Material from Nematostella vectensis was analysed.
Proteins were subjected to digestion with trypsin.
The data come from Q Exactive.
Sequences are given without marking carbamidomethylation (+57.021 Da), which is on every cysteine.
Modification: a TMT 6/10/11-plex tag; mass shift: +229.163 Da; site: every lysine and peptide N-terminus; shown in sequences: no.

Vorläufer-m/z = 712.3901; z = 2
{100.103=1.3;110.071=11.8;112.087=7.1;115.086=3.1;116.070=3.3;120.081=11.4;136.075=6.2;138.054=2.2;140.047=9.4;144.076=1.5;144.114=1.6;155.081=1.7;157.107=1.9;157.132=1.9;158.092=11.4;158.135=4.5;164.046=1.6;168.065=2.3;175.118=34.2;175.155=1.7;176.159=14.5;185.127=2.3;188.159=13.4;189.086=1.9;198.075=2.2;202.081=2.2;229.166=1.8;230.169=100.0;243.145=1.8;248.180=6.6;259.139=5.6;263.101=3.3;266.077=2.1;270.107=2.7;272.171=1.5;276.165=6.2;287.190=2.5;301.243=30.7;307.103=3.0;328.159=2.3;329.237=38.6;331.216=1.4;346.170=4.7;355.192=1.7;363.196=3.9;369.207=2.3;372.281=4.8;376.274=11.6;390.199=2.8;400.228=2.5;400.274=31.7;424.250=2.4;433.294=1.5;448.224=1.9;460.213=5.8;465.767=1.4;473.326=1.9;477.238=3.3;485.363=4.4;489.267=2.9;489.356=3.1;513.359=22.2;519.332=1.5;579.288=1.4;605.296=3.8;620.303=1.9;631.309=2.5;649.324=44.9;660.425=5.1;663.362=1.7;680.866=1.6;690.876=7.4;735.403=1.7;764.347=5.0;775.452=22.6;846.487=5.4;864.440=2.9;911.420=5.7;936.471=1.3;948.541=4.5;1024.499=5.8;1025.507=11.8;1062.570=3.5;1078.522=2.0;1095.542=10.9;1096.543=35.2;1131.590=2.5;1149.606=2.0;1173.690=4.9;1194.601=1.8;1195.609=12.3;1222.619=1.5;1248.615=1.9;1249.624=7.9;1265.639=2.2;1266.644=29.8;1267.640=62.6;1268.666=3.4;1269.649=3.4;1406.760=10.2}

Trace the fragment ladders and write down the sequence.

With m/z 712.3901 and charge 2+, the precursor has a neutral mass of 1422.766 Da.

y series read C-terminus first; origin at water plus a proton (19.018):
y1 175.118: +156.100 = R
y2 276.165: +101.047 = T
y3 363.196: +87.031 = S
y4 477.238: +114.042 = N
y6 649.324: +172.086 = a gap that could be A + T
y7 764.347: +115.023 = D
y8 911.420: +147.073 = F
y9 1024.499: +113.079 = L/I
y10 1095.542: +71.043 = A
Spacing between the final y ion and MH+: 328.23 = V with the terminal +229.16

b ladder, read from the N-terminal end, beginning with a proton (1.007):
b1 329.237: +328.230 = V with the terminal +229.16
b2 400.274: +71.037 = A
b3 513.359: +113.085 = L/I
b4 660.425: +147.066 = F
b5 775.452: +115.027 = D
b6 846.487: +71.035 = A

Across the two ladders, b 846.487 to the complement of y 477.238: 101.06 = T

The matched peptide is VAIFDATNSTR, calculated mass 1422.767 Da. Caveat: nothing in these steps tells L from I.

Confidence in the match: confident
Interpreted peaks: imm(R-17) (112.087); imm(F) (120.081); y1-18 (157.107); int(AI-28) (157.132); y1-17 (158.092); y1 (175.118); int(AI) (185.127); int(ST) (189.086); int(NS) (202.081); tag ion (230.169); y2-17 (259.139); int(FD) (263.101); y2 (276.165); a1 (301.243); b1 (329.237); y3-17 (346.170); y3 (363.196); a2 (372.281); b2 (400.274); y4-17 (460.213); y4 (477.238); a3 (485.363); b3 (513.359); y6-18 (631.309); y6 (649.324); b4 (660.425); y7 (764.347); b5 (775.452); b6 (846.487); y8 (911.420); y9 (1024.499); y10-17 (1078.522); y10 (1095.542); b9-17 (1131.590)